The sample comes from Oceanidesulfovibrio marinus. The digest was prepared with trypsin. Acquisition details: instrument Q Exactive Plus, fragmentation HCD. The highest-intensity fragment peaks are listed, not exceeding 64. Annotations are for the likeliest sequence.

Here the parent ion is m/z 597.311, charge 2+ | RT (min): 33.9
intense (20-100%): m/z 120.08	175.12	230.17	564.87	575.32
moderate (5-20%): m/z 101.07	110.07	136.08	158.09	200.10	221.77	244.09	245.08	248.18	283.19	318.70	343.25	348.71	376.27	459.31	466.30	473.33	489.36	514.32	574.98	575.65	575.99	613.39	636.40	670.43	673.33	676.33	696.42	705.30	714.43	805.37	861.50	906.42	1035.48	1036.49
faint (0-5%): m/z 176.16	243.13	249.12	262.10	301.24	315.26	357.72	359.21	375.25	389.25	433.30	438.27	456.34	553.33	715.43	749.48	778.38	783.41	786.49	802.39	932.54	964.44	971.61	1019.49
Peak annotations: {"whole tag": 230.17, "y1": 175.12, "y1-NH3": 158.09, "b5": 906.42, "b3": 676.33, "b4": 805.37, "y3": 389.25, "b6": 1019.49, "y6": 778.38}
Peptide: (+229.16)-WMEETLR
Confidence in the match: probable, 90%
Explained intensity: 19%
Backbone bonds with an ion: 5 of 6
Precursor neutral mass: 1192.607 Da
Stretches of unproven order: M2-E3